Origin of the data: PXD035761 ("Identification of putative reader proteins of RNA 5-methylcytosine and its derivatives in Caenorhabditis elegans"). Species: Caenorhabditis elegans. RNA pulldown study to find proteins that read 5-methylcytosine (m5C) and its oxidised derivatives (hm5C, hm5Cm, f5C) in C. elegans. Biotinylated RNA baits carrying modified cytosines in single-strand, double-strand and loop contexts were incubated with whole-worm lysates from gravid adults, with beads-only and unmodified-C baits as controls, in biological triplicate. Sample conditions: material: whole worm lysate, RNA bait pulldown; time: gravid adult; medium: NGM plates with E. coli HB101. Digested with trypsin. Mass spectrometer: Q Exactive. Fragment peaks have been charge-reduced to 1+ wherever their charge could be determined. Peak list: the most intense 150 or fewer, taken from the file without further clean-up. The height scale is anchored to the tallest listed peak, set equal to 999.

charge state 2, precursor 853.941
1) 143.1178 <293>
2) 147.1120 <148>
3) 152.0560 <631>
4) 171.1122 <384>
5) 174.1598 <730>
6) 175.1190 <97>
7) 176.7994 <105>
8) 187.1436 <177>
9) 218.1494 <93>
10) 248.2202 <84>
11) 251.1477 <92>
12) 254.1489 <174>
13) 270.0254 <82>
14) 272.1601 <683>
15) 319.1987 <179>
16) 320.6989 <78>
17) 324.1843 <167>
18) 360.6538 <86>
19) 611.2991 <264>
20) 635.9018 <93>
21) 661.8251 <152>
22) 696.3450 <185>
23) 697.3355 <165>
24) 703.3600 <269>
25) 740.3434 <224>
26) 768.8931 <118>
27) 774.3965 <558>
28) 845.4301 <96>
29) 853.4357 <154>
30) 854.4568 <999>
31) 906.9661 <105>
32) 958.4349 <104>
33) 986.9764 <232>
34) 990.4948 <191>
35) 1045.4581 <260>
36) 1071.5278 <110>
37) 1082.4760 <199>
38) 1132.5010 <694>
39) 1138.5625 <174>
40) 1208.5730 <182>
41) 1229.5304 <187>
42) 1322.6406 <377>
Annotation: 143.1178 a2, 147.1120 y1, 171.1122 b2, 218.1494 y2, 254.1489 b3-H2O, 272.1601 b3, 319.1987 y3, 611.2991 y5, 661.8251 y11 2+, 740.3434 y6, 768.8931 y13 2+, 845.4301 parent-NH3 2+, 990.4948 y8, 1208.5730 y10, 1322.6406 y11
Top hit: GITINAFHLEYETAK - 99%
PTMs: none
Theoretical neutral mass: 1705.8675 Da
Matched intensity: 34%
Bond coverage: 10 of 14
Measured neutral mass: 1705.867 Da
Residues the ladder does not order: G1-I2, A6-F7, H8-L9, Y11-E12